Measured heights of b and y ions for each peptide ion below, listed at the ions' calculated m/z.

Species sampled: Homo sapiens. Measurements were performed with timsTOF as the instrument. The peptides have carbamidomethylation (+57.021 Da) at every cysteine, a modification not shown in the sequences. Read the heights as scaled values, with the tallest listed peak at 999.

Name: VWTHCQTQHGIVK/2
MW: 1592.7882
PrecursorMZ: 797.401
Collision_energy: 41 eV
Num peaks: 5
387.203 999 b3+
416.287 864 y4+
782.452 486 y7+
812.351 459 b6+
1308.648 378 y11+

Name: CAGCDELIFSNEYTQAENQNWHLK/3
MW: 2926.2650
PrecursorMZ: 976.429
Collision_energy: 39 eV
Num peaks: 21
289.096 695 b3+
397.256 999 y3+
449.127 764 b4+
470.243 756 y7++
564.154 374 b5+
684.836 773 y11++
693.197 226 b6+
697.378 739 y5+
766.368 782 y12++
806.281 521 b7+
825.437 122 y6+
919.365 382 b8+
931.427 495 y15++
939.480 382 y7+
1004.961 773 y16++
1061.503 591 y17++
1068.522 243 y8+
1118.045 930 y18++
1139.559 78 y9+
1348.606 295 y22++
1396.551 400 b12+

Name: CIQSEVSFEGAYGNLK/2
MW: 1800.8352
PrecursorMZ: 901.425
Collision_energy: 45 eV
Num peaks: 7
489.213 250 b4+
594.325 868 y5+
804.356 263 b7+
851.426 631 y8+
998.494 618 y9+
1085.526 776 y10+
1400.669 999 y13+

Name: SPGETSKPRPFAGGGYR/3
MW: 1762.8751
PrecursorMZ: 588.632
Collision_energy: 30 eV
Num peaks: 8
490.757 973 y9++
539.283 999 y10++
580.284 573 y6+
603.331 782 y11++
646.847 608 y12++
697.370 504 y13++
790.402 660 y15++
838.929 382 y16++

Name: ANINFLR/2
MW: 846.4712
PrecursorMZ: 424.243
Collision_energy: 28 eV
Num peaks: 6
435.271 999 y3+
549.314 775 y4+
560.283 551 b5+
662.398 599 y5+
673.367 168 b6+
776.441 536 y6+

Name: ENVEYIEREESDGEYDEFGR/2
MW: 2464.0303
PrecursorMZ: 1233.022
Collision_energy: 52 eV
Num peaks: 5
508.251 916 y4+
623.278 770 y5+
972.406 479 y8+
1378.612 749 b11+
1493.639 999 b12+

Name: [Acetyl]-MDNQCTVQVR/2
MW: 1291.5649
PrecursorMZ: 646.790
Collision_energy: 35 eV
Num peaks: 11
289.085 815 b2+
402.246 828 y3+
403.128 973 b3+
501.314 999 y4+
531.187 841 b4+
602.362 736 y5+
691.217 999 b5+
762.393 999 y6+
890.451 315 y7+
1004.494 749 y8+
1119.521 920 y9+

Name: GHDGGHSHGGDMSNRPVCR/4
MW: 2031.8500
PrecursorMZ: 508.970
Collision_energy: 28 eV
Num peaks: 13
335.150 552 y2+
424.158 543 b5+
434.218 946 y3+
444.727 841 y7++
507.692 596 b11++
510.247 789 y8++
531.271 929 y4+
561.216 377 b6+
573.213 114 b12++
624.782 999 y11++
648.248 368 b7+
693.312 324 y12++
736.828 806 y13++

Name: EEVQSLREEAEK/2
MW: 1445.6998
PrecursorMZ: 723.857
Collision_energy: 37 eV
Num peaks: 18
259.092 423 b2+
276.155 390 y2+
347.193 999 y3+
358.161 410 b3+
476.235 430 y4+
486.219 132 b4+
573.251 728 b5+
605.278 589 y5+
761.379 66 y6+
842.437 318 b7+
874.463 225 y7+
961.495 681 y8+
971.479 642 b8+
1089.553 728 y9+
1100.522 192 b9+
1171.559 417 b10+
1188.622 298 y10+
1300.602 364 b11+

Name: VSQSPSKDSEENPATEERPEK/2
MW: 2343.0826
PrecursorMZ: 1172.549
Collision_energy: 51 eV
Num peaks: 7
402.198 468 b4+
529.309 888 y4+
787.394 999 y6+
1056.532 166 y9+
1174.522 666 b11+
1288.565 254 b12+
1299.618 87 y11+